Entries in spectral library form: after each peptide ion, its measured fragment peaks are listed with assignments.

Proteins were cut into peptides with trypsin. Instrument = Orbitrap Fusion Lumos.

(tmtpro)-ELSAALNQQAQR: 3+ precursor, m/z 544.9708
175.119 164 y1
200.102 43 int QA
226.083 45
226.819 332
226.834 35
228.134 45 int LN
230.170 58
243.109 47 int NQ
243.405 28
268.140 44
286.150 79 y2-NH3
303.177 85 y2
305.214 79 whole tag
308.684 205
337.114 37
344.203 236
355.172 55
371.166 52 int NQQ
374.214 285 y3
390.303 35
406.262 48 a1
418.298 92
434.257 318 b1
451.319 444
477.067 40
477.299 28
484.267 37
485.246 80 y4-NH3
502.272 307 y4
512.258 39
519.344 61 a2
547.341 314 b2
564.402 136
566.321 41
612.323 48
613.306 109 y5-NH3
616.362 544 b3-H2O
630.330 331 y5
634.373 480 b3
676.378 115
677.413 75 a4
687.401 160 b4-H2O
705.410 999 b4
708.457 94
727.348 261 y6-NH3
744.374 849 y6
748.454 115 a5
755.342 193
759.420 124
776.447 900 b5
823.404 49
840.436 109 y7-NH3
857.455 255 y7
868.426 61
889.532 98 b6
911.469 71 y8-NH3
928.498 97 y8
999.526 31 y9
1003.571 33 b7
1248.624 28
1377.779 55
Estimated confidence: 99%

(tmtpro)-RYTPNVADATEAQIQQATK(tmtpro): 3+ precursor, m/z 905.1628
111.801 38
125.917 44
186.532 38
218.869 40
226.818 999
226.834 103
287.774 39
305.215 41 whole tag
380.803 37
442.627 43
451.320 120 y1
522.427 39
552.366 98 y2
586.568 35
610.833 46
611.329 84 b8 2+
623.404 66 y3
665.046 39
697.372 48 b10 2+
707.227 40
745.375 52
751.466 52 y4
761.894 104 b11 2+
779.078 39
797.413 109 b12 2+
805.918 74
861.442 154 b13 2+
862.496 55 y5-NH3
871.974 86
872.978 300
879.524 77 y5
896.465 39
917.987 58 b14 2+
1155.992 49
1173.397 46
1655.340 38
Estimated confidence: 99%

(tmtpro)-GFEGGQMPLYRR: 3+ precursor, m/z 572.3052
110.071 239
120.081 227 F immonium
175.119 230 y1
207.124 175
226.822 339
227.102 228
230.170 160
235.119 430
243.109 46
253.129 122
277.118 33
305.214 199 whole tag
319.677 66
344.201 54 y5-NH3 2+
345.217 396
348.187 62
350.182 117
352.714 123 y5 2+
362.236 63 b1
380.736 77
388.287 142
404.283 279
437.277 66
451.320 303
477.257 53 y3-NH3
494.289 56 y3
494.791 999
509.305 175 b2
522.358 299
544.326 330
570.013 239
593.394 200
603.695 282
638.349 172 b3
646.709 386
676.395 345
687.393 355 y5-NH3
704.421 175 y5
752.389 111 b5
771.883 218
779.894 202
780.396 426
780.895 760
794.895 94
818.975 60
833.460 63
834.457 77
878.002 62
880.449 122 b6
892.000 106
892.502 137
902.493 90
903.494 174
921.455 34
940.530 40
950.546 46
971.546 54
988.579 124
1018.531 34
1060.534 76 y9-NH3
1078.562 38
1189.575 49 y10-NH3
1190.581 50 y10-NH3 13C
1292.746 42
Estimated confidence: 99%